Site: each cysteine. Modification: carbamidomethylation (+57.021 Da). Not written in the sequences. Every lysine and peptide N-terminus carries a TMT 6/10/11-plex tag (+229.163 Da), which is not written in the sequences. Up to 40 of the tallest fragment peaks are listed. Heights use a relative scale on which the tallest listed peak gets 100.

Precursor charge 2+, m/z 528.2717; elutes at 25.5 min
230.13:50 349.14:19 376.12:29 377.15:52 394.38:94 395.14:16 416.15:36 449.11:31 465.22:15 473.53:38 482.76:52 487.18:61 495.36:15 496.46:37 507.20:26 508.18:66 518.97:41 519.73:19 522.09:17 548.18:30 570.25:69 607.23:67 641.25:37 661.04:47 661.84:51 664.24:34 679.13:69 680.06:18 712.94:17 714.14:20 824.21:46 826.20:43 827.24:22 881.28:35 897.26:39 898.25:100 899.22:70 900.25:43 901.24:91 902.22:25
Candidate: FMVGCGR
Estimated confidence: 99%
Alternatives: none
Mods: only the fixed ones
Mass error: +3.2 ppm
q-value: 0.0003
Taxon: Homo sapiens
Observed mass: 1054.529 Da
Fragment assignments:
230.13 50 n/a
349.14 19 a1+
376.12 29 n/a
377.15 52 b1+
394.38 94 n/a
395.14 16 n/a
416.15 36 n/a
449.11 31 y4+
465.22 15 n/a
473.53 38 n/a
482.76 52 n/a
487.18 61 n/a
495.36 15 n/a
496.46 37 n/a
507.20 26 n/a
508.18 66 b2+
518.97 41 parent-H2O++
519.73 19 n/a
522.09 17 n/a
548.18 30 y5+
570.25 69 n/a
607.23 67 b3+
641.25 37 n/a
661.04 47 n/a
661.84 51 n/a
664.24 34 b4+
679.13 69 y6+
680.06 18 y6+ isotope
712.94 17 n/a
714.14 20 n/a
824.21 46 b5+
826.20 43 n/a
827.24 22 n/a
881.28 35 b6+
897.26 39 n/a
898.25 100 n/a
899.22 70 n/a
900.25 43 n/a
901.24 91 n/a
902.22 25 n/a

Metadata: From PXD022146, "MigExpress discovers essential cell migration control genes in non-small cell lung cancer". This one is from Homo sapiens. Recorded for this sample: material: cultured cells (cell lysate); medium: RPMI with 10% FBS. Protease used: trypsin. MS2 spectra: CID, acquired on Orbitrap Fusion Lumos. Fragment masses are of low resolution, good to about 0.5 m/z.